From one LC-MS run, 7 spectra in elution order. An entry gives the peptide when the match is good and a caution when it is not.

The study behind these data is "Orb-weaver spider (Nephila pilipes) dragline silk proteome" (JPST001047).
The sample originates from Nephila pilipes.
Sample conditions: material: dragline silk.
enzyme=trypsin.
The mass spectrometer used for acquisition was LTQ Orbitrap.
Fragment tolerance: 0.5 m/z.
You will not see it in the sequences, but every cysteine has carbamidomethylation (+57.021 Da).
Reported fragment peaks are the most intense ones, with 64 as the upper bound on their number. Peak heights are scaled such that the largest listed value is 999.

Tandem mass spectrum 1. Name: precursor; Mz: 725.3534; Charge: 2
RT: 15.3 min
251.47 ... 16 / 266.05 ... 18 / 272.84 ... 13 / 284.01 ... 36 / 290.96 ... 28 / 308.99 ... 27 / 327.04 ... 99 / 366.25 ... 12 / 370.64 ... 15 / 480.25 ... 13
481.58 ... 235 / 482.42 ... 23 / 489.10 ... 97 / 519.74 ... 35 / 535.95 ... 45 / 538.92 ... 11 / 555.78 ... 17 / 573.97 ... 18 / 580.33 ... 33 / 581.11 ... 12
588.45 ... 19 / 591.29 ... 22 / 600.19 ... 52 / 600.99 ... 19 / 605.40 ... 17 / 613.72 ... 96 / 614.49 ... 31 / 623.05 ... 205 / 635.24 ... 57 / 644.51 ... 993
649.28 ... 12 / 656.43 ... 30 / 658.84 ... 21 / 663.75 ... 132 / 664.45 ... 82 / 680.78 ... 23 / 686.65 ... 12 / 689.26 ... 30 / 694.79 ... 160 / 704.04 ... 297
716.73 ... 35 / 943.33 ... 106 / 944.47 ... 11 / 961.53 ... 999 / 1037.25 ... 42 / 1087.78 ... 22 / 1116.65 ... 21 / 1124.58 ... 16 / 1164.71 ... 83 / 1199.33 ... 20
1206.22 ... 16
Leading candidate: none found
Observed mass: 1448.692 Da

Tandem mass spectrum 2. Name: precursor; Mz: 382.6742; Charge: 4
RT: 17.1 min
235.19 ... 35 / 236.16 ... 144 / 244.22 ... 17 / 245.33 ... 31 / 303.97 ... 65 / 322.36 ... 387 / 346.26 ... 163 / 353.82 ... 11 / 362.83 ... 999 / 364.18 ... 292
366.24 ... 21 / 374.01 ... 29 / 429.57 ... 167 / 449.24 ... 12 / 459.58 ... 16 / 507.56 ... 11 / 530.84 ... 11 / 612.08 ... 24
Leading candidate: unassigned
Observed mass: 1526.668 Da

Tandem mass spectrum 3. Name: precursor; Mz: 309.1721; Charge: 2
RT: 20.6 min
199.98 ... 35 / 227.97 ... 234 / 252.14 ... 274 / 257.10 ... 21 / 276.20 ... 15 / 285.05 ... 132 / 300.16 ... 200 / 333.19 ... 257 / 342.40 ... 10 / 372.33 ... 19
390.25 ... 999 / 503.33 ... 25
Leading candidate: GGIGGTR - 0.85
Bond coverage: 4 of 6 | Observed mass: 616.330 Da
Identified fragments: 276.20: y2 | 333.19: y3 | 390.25: y4 | 503.33: y5 | 252.14: y5^2 | 227.97: b3 | 285.05: b4 | 372.33: y4-18 | 257.10: a4 | 300.16: precursor-18^2

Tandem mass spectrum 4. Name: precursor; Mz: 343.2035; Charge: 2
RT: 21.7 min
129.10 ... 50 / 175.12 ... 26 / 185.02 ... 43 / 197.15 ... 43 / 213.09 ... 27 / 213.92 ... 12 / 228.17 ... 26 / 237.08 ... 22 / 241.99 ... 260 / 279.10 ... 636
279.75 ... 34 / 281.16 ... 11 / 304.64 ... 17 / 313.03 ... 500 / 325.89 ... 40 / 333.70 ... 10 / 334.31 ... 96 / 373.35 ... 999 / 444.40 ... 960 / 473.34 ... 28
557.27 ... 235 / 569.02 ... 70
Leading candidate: GAIAPTR - 0.85
Bond coverage: 4 of 6 | Observed mass: 684.392 Da
Identified fragments: 175.12: y1 | 373.35: y3 | 444.40: y4 | 557.27: y5 | 279.10: y5^2 | 129.10: b2 | 241.99: b3 | 313.03: b4 | 334.31: precursor-18^2

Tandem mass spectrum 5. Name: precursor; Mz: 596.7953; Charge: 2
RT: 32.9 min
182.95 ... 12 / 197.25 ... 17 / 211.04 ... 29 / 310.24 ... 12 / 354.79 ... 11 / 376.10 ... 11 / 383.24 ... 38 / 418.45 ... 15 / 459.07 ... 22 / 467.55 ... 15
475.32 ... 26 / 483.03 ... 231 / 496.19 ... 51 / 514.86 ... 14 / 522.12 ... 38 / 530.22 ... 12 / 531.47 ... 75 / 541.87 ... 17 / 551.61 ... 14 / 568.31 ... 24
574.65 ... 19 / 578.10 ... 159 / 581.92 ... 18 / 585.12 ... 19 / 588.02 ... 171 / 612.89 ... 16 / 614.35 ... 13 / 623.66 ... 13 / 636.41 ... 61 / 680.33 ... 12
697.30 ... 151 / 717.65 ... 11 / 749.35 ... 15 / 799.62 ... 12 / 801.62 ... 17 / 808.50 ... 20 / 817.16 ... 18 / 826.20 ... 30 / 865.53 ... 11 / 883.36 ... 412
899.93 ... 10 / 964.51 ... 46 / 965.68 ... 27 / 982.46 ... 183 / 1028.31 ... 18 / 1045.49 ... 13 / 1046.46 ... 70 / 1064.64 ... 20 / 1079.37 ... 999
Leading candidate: IPVGETGYNDK - 0.95
Bond coverage: 6 of 10 | Observed mass: 1191.576 Da
Identified fragments: 697.30: y6 | 826.20: y7 | 883.36: y8 | 982.46: y9 | 1079.37: y10 | 211.04: b2 | 496.19: b5 | 1046.46: b10 | 522.12: y4-17 | 578.10: y5-18 | 964.51: y9-18 | 636.41: b7-18 | 483.03: y9-18^2 or y9-17^2 | 588.02: precursor-18^2 | 965.68: y9-18 13C

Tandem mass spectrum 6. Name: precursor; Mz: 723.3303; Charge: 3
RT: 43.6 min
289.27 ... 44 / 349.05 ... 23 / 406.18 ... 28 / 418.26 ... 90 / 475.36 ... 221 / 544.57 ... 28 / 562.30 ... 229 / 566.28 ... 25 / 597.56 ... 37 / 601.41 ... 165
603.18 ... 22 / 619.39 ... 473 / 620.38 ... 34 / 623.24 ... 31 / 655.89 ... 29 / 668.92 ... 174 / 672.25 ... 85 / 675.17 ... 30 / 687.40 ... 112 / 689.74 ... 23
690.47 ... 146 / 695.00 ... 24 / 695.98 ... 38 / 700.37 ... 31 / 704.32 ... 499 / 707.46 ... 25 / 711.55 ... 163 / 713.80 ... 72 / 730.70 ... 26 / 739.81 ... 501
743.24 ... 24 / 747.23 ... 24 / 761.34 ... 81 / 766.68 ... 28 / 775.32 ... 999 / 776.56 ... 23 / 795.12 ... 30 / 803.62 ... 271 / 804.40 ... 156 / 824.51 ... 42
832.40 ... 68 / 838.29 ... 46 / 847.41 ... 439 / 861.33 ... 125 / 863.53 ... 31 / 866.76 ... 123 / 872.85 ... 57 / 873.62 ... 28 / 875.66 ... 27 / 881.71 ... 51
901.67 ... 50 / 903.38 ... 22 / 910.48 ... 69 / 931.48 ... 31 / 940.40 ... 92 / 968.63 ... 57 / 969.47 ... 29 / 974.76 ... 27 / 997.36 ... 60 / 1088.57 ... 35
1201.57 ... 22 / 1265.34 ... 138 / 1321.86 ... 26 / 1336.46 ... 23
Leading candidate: unidentified
Observed mass: 2166.969 Da

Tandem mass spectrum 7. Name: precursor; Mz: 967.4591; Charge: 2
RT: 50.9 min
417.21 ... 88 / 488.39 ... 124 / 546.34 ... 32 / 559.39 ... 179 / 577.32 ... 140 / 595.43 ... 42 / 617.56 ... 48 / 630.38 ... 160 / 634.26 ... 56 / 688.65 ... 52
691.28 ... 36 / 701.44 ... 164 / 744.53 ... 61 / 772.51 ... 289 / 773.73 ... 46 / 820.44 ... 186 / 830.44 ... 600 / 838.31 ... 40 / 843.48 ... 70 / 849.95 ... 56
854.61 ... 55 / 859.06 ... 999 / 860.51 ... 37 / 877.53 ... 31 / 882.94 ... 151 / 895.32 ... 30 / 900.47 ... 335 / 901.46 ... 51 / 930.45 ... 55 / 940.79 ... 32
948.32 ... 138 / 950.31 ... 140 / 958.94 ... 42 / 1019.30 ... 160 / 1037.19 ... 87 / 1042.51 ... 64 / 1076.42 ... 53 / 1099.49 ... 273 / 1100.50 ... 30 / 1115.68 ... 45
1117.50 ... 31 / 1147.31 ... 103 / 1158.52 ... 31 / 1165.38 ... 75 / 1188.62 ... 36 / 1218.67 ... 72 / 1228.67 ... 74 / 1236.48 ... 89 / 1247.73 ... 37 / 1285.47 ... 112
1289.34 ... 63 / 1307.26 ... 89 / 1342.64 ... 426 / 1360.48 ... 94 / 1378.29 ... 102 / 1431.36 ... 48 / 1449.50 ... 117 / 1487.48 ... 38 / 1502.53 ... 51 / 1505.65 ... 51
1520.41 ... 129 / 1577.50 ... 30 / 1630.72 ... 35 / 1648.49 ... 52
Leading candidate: not identified
Observed mass: 1932.904 Da